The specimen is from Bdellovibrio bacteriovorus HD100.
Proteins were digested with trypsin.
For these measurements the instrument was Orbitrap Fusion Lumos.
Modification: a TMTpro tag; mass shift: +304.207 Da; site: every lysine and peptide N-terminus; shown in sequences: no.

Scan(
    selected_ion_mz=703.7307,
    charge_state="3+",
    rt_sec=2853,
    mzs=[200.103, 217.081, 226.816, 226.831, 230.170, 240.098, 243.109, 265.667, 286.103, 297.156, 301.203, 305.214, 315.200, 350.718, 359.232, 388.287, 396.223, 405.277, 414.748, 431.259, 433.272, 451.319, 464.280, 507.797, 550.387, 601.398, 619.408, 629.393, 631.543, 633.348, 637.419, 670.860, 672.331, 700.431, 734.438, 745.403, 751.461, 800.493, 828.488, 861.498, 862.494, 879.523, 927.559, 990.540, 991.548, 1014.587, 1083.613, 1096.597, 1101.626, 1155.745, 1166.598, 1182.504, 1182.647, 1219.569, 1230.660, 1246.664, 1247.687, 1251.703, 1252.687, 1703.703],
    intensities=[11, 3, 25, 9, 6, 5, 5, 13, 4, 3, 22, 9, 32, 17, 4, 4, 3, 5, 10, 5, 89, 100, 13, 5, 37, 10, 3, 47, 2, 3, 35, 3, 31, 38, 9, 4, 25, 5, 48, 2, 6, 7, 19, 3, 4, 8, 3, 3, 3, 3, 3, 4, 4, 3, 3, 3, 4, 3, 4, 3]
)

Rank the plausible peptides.
#1 QPVAQVSSEQNSVK: firm, 99%

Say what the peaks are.
y1 = 451.319; y2 = 550.387; y3 = 637.419; y4 = 751.461; y5 = 879.523; b1 = 433.272; b3 = 629.393; b4 = 700.431; b5 = 828.488; b6 = 927.559; b7 = 1014.587; b8 = 1101.626; b9 = 1230.660; y3-H2O = 619.408; y4-NH3 = 734.438; y5-NH3 = 862.494; y5-H2O²⁺ = 431.259; b8-H2O = 1083.613; a1 = 405.277; a3 = 601.398; a5 = 800.493; internal AQ = 200.103; internal SE = 217.081; internal QN = 243.109; internal PVAQ = 396.223; tag ion = 305.214

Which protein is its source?
Uncharacterized protein (Bd2436, Q6MKF8), residues 429 to 442.

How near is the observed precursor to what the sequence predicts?
The theoretical value, m/z 703.7314, yields a relative error of -1.0 ppm.

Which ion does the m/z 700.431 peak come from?
The signal at m/z 700.431 is annotated b4: the first 4 residues (QPVA), charge 1+.